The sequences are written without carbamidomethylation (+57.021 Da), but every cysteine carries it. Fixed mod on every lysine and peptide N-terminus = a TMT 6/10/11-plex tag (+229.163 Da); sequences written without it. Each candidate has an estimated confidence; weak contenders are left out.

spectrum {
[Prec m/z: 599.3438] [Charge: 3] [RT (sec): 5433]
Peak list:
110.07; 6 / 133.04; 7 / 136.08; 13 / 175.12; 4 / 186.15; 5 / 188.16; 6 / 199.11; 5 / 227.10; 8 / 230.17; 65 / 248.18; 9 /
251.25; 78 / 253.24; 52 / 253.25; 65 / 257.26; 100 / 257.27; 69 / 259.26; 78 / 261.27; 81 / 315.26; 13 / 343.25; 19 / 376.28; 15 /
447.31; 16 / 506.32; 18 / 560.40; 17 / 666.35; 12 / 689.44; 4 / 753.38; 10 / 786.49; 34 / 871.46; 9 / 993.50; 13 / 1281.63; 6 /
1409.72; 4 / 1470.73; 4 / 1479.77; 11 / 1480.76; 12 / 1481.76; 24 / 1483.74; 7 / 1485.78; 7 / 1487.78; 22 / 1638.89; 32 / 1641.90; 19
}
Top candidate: LYCSTRPELAK
Confidence in the match: almost certain, 99%
PTMs: only the fixed ones
Monoisotopic mass: 1795.0068 Da
Bond coverage: 9 of 10
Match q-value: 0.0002
Stretches of unproven order: T5-R6
What each peak is:
- 133.04: C(cam) immonium
- 136.08: Y immonium
- 230.17: whole tag
- 315.26: a(1)
- 343.25: b(1)
- 376.28: y(1)
- 447.31: y(2)
- 506.32: b(2)
- 560.40: y(3)
- 666.35: b(3)
- 689.44: y(4)
- 753.38: b(4)
- 786.49: y(5)
- 993.50: b(6)-NH3

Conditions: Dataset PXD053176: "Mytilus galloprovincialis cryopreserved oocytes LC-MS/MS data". The specimen is from Mytilus galloprovincialis. Digestion: trypsin. Recorded on LTQ Orbitrap Elite.